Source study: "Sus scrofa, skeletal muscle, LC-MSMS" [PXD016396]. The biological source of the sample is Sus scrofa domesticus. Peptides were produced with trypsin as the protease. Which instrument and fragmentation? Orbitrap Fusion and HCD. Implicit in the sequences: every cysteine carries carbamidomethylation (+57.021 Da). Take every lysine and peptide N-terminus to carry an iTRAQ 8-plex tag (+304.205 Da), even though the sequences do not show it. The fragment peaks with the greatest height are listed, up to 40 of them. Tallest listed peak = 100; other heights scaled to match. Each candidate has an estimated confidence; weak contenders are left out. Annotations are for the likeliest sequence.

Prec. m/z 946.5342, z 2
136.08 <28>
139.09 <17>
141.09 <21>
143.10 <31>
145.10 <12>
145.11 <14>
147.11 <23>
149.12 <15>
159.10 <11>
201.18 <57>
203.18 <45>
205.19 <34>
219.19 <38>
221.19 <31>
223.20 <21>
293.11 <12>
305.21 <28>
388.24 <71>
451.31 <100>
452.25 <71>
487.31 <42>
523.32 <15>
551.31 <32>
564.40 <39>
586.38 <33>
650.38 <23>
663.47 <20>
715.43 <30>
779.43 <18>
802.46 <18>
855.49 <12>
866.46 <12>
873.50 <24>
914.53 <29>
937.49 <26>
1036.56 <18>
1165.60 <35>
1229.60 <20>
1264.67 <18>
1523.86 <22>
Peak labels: y1 451.31, y2 564.40, y3 663.47, b1 452.25, b2 551.31, b3 650.38, b4 779.43, b5 866.46, b6 937.49, b8 1229.60, b2-64 487.31, b3-64 586.38, b4-64 715.43, b5-64 802.46, b6-64 873.50, b7-64 1036.56, b8-64 1165.60, b9-64 1264.67, a2 523.32, precursor-64^2+ 914.53, imm. Y 136.08
Sequence: M[Oxidation]VVESAYEVIK, near certain, 99%
Chemical formula: C71[13C]14H142N18[15N]2O25S; Calculated monoisotopic mass: 1891.0586 Da; Error: -2.5 ppm; Intensity explained: 56%; Bonds covered: 9 of 10; Residues the ladder does not order: Y7-E8